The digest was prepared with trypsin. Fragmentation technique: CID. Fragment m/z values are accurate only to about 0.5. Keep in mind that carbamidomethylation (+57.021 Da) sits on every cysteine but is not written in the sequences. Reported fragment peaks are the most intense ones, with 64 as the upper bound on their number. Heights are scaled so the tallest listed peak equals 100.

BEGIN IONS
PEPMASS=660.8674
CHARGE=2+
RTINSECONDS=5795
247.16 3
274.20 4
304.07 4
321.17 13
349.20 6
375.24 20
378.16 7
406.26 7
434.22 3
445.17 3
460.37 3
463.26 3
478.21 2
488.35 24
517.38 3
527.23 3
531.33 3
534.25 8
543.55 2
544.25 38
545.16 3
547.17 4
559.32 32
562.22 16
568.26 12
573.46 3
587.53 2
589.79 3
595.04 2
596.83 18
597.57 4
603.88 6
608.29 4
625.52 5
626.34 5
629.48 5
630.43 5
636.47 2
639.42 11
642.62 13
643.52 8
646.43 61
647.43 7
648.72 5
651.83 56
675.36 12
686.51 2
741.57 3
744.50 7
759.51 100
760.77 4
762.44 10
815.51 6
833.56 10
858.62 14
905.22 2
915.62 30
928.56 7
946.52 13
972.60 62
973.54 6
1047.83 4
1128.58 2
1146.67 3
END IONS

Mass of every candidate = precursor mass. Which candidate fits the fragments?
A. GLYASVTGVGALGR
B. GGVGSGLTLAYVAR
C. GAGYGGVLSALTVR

GAGYGGVLSALTVR, option C. A count of matched b and y ions gives 3 for A, 3 for B and 21 for C.

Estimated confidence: 0.99
Interpreted peaks:
y2 274.20
a4 321.17
b4 349.20
y3 375.24
a5 378.16
b5 406.26
b6-H2O 445.17
b6 463.26
y4 488.35
a7 534.25
b7-H2O 544.25
b7-H2O M+1 545.16
y5 559.32
b7 562.22
y11++ 568.26
y12++ 596.83
y6-NH3 629.48
y6 646.43
precursor-H2O++ 651.83
b8 675.36
y7-H2O 741.57
y7 759.51
b9 762.44
b10-H2O 815.51
b10 833.56
y8 858.62
y9 915.62
b11-H2O 928.56
b11 946.52
y10 972.60
y10 M+1 973.54
b13-H2O 1128.58
b13 1146.67